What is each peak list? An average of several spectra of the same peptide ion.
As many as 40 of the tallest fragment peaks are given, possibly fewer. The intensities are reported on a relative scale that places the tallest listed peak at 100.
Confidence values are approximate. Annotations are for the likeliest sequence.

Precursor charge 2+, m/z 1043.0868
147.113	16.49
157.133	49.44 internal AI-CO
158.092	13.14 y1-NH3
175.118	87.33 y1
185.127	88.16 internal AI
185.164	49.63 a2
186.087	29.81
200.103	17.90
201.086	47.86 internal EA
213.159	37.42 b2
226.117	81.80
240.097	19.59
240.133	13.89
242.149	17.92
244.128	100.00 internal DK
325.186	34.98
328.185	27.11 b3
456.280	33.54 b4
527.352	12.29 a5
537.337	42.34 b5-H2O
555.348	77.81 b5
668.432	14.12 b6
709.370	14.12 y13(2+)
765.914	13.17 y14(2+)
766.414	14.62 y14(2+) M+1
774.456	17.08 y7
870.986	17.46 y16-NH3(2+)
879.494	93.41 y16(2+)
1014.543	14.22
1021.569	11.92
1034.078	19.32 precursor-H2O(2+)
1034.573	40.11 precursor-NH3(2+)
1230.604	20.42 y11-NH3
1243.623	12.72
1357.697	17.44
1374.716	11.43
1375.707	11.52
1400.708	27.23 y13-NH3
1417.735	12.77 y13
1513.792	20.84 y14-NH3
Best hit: LVDKVIGITNEEAISTARR [highly likely]
Modified residues: none; Explained intensity: 76%; Protein: Cysteine synthase A (cysK, P0ABK5); Protein positions: 243-261; Protein's organism: Escherichia coli; Stretches of unproven order: L1-V2, G7-E12, A13-R18

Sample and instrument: Source organism: Escherichia coli. Peptide fragmentation: HCD.